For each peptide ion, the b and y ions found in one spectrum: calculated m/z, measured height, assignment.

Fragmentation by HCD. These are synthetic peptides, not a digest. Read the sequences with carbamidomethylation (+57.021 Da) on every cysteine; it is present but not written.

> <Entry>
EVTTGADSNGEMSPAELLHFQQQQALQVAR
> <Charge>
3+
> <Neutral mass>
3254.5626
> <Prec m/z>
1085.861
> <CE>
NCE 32
#m/z;Height;Annotation
175.119;2200;y1
229.118;3201;b2
246.156;2300;y2
330.166;1200;b3
345.224;1600;y3
473.283;2300;y4
488.235;600;b5
559.272;800;b6
586.367;1700;y5
657.404;2000;y6
674.299;500;b7
727.387;3701;y12^2
783.929;900;y13^2
785.463;2000;y7
840.471;2300;y14^2
904.992;800;y15^2
913.521;2400;y8
940.510;700;y16^2
989.037;10000;y17^2
1032.553;7002;y18^2
1041.580;3101;y9
1098.073;5801;y19^2
1162.594;1801;y20^2
1169.639;5000;y10
1191.105;6099;y21^2
1248.127;3301;y22^2
1291.643;6201;y23^2
1316.707;6201;y11
1349.156;4900;y24^2
1384.675;3000;y25^2
1413.185;3799;y26^2
1453.766;5698;y12
1456.180;300;b27^2
1463.709;1600;y27^2
1505.714;400;b28^2
1514.233;1100;y28^2
1566.850;2300;y13
1679.934;900;y14
1808.977;400;y15
1977.067;700;y17
//

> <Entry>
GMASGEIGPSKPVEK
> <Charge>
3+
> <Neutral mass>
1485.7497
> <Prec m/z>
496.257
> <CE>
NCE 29
#m/z;Height;Annotation
147.113;1100;y1
189.069;4800;b2
260.106;800;b3
276.155;800;y2
347.138;200;b4
375.224;200;y3
392.732;1000;y7^2
421.243;1899;y8^2
472.277;2900;y4
477.785;2400;y9^2
542.306;700;y10^2
570.817;3201;y11^2
600.372;400;y5
614.333;5601;y12^2
649.851;10000;y13^2
687.404;300;y6
784.456;3501;y7
841.478;7598;y8
954.562;1899;y9
//

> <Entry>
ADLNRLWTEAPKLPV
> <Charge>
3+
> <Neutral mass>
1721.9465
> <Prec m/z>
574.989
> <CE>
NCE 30
#m/z;Height;Annotation
118.086;200;y1
187.071;2300;b2
215.139;10000;y2
277.189;1801;y5^2
285.653;400;b5^2
312.708;400;y6^2
328.223;1300;y3
342.195;500;b6^2
427.753;200;y8^2
435.235;1300;b7^2
456.318;300;y4
485.759;1100;b8^2
550.280;700;b9^2
553.371;5698;y5
570.299;2000;b5
585.799;200;b10^2
624.408;2100;y6
655.385;800;y11^2
683.383;3501;b6
698.373;200;b12^2
712.406;900;y12^2
753.451;1000;y7
754.915;2400;b13^2
768.948;1100;y13^2
826.462;700;y14^2
854.498;1100;y8
869.463;2300;b7
970.510;700;b8
1040.578;200;y9
1099.553;1200;b9
1170.590;1200;b10
//

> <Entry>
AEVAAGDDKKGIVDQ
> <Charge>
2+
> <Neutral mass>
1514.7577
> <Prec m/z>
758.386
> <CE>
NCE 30
#m/z;Height;Annotation
147.076;1708;y1
201.087;10000;b2
262.103;3416;y2
300.155;7319;b3
361.172;975;y3
371.193;3416;b4
442.230;1708;b5
573.293;2439;y11^2
608.812;3660;y12^2
658.346;3901;y13^2
685.352;4146;b14^2
722.868;732;y14^2
787.467;975;y7
902.494;975;y8
1074.543;4390;y10
1145.580;3416;y11
1155.600;975;b12
1216.617;2683;y12
1254.669;732;b13
1315.685;732;y13
//